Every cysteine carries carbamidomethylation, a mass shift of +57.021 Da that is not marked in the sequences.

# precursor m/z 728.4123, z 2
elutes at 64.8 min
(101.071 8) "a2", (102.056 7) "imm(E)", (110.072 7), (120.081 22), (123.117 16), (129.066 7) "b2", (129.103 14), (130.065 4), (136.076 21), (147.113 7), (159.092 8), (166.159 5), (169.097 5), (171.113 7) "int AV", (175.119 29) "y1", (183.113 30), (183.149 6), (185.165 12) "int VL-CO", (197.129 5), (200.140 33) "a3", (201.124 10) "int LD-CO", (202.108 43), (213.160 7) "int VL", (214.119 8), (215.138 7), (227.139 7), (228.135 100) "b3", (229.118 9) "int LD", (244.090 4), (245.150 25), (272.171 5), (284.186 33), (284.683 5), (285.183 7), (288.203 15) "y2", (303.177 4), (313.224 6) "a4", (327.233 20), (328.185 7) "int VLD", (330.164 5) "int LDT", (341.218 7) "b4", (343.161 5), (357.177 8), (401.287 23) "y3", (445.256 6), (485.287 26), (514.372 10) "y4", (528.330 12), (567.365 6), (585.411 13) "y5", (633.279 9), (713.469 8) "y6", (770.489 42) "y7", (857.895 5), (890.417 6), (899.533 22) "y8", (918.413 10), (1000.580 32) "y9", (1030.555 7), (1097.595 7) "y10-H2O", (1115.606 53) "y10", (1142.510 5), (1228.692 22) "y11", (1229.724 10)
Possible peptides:
1. GAVLDTEGQAIILR | near certain, 99%
Modified residues: none
Chemical formula: C63H110N18O21
Theoretical neutral mass: 1454.8093 Da
Error: +0.5 ppm
Intensity explained: 54%
Bonds covered: 12 of 13
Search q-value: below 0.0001
Stretches of unproven order: G1-A2

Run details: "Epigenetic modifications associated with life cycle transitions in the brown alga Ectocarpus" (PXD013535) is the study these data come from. Material from Ectocarpus siliculosus was analysed. Sample conditions: strain: Ec32; material: histones from isolated nuclei; extract: acid-extracted histones, SDS-PAGE gel band, protease digest. The enzyme used for digestion was trypsin. Mass spectrometer: Q Exactive HF-X. Fragmentation method: HCD.